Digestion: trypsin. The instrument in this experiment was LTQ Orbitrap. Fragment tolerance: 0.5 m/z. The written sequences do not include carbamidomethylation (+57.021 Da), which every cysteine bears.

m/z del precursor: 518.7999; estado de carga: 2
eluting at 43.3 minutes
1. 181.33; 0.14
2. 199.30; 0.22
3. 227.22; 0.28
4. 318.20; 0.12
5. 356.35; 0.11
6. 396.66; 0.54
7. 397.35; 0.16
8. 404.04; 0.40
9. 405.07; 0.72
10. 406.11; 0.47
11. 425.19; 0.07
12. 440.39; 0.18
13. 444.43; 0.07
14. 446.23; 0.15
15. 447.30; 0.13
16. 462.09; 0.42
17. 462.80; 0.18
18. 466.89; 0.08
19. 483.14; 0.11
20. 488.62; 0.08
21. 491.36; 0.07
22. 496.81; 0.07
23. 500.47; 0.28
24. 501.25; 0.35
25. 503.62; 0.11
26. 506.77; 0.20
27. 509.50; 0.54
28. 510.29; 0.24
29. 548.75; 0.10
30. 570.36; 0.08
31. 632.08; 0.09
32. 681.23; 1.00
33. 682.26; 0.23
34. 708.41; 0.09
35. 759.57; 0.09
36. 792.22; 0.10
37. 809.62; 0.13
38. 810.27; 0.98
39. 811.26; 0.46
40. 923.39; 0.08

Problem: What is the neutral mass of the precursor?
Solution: 1035.585 Da, the result of (m/z minus 1.00728) times 2.

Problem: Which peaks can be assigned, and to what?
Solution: 199.30 = a2 | 227.22 = b2 | 318.20 = y2 | 356.35 = b3 | 405.07 = y3 | 462.09 = y7 2+ | 491.36 = a4 | 501.25 = b4-H2O or y4-NH3 | 509.50 = prec-H2O 2+ | 632.08 = b5 | 681.23 = y5 | 682.26 = y5 isotope | 810.27 = y6 | 811.26 = y6 isotope | 923.39 = y7

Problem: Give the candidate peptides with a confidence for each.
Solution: ILEYISHR[+6.0201]
Estimated probability: 99%

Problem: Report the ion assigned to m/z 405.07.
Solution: m/z 405.07, ion y3, the last 3 residues (SHR), charge 1+.

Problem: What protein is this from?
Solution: Endoribonuclease LACTB2 (Lactb2, Q99KR3), residues 210 to 217.

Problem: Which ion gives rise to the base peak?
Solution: m/z 681.23 represents y5, namely the last 5 residues (YISHR), charge 1+.